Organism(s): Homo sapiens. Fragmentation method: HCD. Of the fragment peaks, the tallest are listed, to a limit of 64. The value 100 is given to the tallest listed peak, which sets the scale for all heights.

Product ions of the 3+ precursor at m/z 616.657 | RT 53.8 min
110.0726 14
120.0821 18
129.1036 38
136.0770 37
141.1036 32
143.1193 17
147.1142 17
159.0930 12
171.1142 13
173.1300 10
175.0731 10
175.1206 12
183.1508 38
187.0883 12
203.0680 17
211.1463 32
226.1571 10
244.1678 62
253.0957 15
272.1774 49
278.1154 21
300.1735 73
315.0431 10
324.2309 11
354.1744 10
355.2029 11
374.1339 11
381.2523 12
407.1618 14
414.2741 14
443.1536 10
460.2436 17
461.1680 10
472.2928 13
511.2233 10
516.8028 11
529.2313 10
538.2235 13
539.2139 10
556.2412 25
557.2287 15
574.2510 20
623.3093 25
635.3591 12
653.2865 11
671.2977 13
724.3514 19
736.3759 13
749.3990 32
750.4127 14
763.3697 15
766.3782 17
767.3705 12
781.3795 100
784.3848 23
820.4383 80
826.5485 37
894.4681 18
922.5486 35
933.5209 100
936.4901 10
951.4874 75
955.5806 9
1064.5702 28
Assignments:
129.10  y(1)-H2O
136.08  immonium Y
143.12  internal IG-CO
147.11  y(1)
171.11  internal IG
175.07  a(2)
183.15  internal IP-CO
203.07  b(2)
211.15  internal IP
226.16  y(2)-H2O
244.17  y(2)
324.23  internal IPI
355.20  y(3)-H2O
374.13  b(4)
381.25  internal PIIG
443.15  b(5)-H2O
460.24  y(4)
461.17  b(5)
556.24  b(6)-H2O
557.23  b(6)-NH3
574.25  b(6)
623.31  y(5)
724.35  y(6)
763.37  y(7)-H2O
766.38  b(8)-H2O
767.37  b(8)-NH3
781.38  y(7)
784.38  b(8)
894.47  y(8)
936.49  b(10)-H2O
951.49  y(9)
1064.57  y(10)
Possible sequences:
- SDGNSIPIIGLGTYSEPK (prob. 0.99)
Theoretical neutral mass: 1846.9313 Da
Share of listed intensity explained: 51%
From protein: Aldo-keto reductase family 1 member D1 (AKR1D1, P51857)
Taxon: Homo sapiens
Precursor neutral mass: 1846.949 Da
Stretches of unproven order: S1-D2, G3-N4, P7-I8, S15-E16